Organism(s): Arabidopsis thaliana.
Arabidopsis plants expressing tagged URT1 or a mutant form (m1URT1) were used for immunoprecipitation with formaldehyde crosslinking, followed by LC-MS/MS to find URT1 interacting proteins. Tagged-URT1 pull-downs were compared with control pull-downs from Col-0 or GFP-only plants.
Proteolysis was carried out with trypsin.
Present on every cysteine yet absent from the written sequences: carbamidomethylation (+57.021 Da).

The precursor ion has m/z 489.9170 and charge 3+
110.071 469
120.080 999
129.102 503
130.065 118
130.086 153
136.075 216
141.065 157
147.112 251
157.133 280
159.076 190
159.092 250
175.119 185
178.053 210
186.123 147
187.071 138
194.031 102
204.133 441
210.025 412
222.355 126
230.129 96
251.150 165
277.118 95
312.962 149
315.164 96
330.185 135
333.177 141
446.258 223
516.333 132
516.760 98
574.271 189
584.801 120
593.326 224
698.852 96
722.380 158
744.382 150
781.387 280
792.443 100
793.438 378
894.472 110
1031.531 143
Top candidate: ADLHHLGMFLEGK - 0.99
Precursor mass error: -3.3 ppm
Matched intensity: 61%
Bonds covered: 12 of 12
Neutral mass: 1466.729 Da
Marked peaks: 147.112 y(1) | 204.133 y(2) | 333.177 y(3) | 446.258 y(4) | 593.326 y(5) | 781.387 y(7) | 894.472 y(8) | 1031.531 y(9) | 584.801 y(10)++ | 698.852 y(12)++ | 187.071 b(2) | 574.271 b(5) | 744.382 b(7) | 129.102 y(1)-H2O | 130.086 y(1)-NH3 | 186.123 y(2)-H2O | 315.164 y(3)-H2O | 159.076 a(2) | 251.150 internal-LH | 110.071 Imm-H | 120.080 Imm-F